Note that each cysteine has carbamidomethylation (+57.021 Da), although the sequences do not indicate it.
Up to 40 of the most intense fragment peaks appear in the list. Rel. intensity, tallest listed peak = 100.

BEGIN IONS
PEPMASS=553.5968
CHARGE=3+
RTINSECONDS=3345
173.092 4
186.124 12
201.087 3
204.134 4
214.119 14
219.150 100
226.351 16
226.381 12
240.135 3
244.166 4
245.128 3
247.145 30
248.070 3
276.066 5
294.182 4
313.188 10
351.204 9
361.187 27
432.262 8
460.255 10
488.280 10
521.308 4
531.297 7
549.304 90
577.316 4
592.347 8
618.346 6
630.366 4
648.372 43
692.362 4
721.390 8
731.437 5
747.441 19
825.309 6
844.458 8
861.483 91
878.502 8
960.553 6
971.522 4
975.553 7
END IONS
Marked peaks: 294.182 [y2 +FK]; 521.308 [y4 +LN]; 592.347 [y5 +A]; 721.390 [y6 +E]; 692.362 [y11^2]; 276.066 [b2 +DC]; 825.309 [b6]; 248.070 [a2]
Proposed sequence: DCYEKEIEALNFK
ID confidence: good
Not ruled out: n/a
Elemental formula: C73H111N17O25S; Calculated mass: 1657.7658 Da; Backbone bonds with an ion: 6 of 12; Protein match: Unconventional myosin-Vc (MYO5C, Q9NQX4); Protein positions: 1160-1172; Protein's organism: Homo sapiens; Order taken from the database: D1-C2, Y3-E6, L10-N11, F12-K13
Another precursor seems to contribute: FVNVVPTFGK/2 at m/z 554.31, with 204.134 [y2]; 247.145 [b2]; 351.204 [y3]; 361.187 [b3]; 460.255 [b4]; 549.304 [y5]; 648.372 [y6]; 747.441 [y7]; 861.483 [y8]; 960.553 [y9]

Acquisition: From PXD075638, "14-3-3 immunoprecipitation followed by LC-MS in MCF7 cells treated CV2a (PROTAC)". Sample source (organism): Homo sapiens. Experimental condition: strain: MCF7; material: cells; extract: pan-14-3-3 immunoprecipitation. Digested with trypsin. Instrument = Orbitrap Exploris 480; fragmentation = HCD.